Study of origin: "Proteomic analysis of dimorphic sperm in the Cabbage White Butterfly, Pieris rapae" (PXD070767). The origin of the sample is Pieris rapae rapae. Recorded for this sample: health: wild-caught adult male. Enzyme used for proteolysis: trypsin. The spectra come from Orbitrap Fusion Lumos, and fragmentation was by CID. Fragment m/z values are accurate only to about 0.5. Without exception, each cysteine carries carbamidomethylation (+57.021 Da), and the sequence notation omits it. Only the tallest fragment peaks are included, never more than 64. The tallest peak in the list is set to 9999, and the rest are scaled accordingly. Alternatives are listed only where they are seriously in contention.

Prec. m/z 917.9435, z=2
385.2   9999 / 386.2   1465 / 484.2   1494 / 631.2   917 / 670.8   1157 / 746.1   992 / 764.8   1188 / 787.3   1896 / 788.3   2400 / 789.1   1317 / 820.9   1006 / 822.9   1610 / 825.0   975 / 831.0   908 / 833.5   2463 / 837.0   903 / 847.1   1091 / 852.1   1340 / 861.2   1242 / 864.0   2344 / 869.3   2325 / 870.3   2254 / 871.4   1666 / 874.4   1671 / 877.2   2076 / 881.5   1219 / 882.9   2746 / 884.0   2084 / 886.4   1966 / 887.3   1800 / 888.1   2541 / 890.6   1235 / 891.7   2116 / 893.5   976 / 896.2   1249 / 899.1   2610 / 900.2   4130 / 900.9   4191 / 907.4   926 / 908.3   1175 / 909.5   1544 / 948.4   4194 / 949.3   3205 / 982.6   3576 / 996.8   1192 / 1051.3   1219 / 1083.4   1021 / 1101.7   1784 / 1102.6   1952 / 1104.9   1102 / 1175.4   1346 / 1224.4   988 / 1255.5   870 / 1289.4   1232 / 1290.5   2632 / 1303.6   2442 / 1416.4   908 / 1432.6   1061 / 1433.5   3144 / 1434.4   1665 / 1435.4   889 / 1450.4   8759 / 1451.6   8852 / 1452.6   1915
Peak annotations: 385.2 is y3, 484.2 is y4, 631.2 is y5, 861.2 is y7, 948.4 is y8, 1175.4 is y10, 1289.4 is y11, 1450.4 is b13, 869.3 is b8-H2O, 1432.6 is b13-H2O, 1433.5 is b13-NH3, 746.1 is y6 or a7, 386.2 is y3 iso1, 949.3 is y8 iso1, 1434.4 is b13-NH3 iso1, 1451.6 is b13 iso1
Candidate peptides:
1. TSDEINNISDDFVPLR (confidence 0.99)
Elemental formula: C78H123N21O30
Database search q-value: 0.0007
Measured neutral mass: 1833.872 Da